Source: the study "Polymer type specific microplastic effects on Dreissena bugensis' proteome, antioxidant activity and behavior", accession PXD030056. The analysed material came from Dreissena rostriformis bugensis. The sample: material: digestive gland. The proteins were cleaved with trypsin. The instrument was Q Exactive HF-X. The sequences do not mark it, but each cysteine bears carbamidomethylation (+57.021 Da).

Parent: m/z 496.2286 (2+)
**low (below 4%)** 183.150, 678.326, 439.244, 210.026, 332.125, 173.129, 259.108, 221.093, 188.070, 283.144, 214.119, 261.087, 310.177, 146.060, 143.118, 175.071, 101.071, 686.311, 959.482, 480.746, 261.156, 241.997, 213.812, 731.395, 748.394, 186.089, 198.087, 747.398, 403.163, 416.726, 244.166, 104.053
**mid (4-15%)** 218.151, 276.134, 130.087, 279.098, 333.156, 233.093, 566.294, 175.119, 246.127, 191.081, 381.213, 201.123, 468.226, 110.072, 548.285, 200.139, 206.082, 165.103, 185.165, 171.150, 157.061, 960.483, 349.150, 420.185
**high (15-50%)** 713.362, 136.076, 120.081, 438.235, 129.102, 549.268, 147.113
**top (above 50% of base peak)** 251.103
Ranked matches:
1. DYFQGYAK 0.99
Elemental formula: C47H62N10O14 | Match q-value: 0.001 | Protein: Carboxypeptidase (DPMN_057838, A0A9D4C0Z6) | Residues: 269-276 | Neutral mass: 990.443 Da
Matched peaks: 101.07 is Imm-Q; 120.08 is Imm-F; 129.10 is y1-H2O; 130.09 is y1-NH3; 136.08 is Imm-Y; 147.11 is y1; 186.09 is internal QG; 200.14 is y2-H2O; 201.12 is y2-NH3; 218.15 is y2; 221.09 is internal GY; 251.10 is a2; 261.09 is b2-H2O; 276.13 is internal FQ; 279.10 is b2; 333.16 is internal FQG; 349.15 is internal QGY; 381.21 is y3; 420.19 is internal QGYA; 438.24 is y4; 549.27 is y5-NH3; 566.29 is y5; 713.36 is y6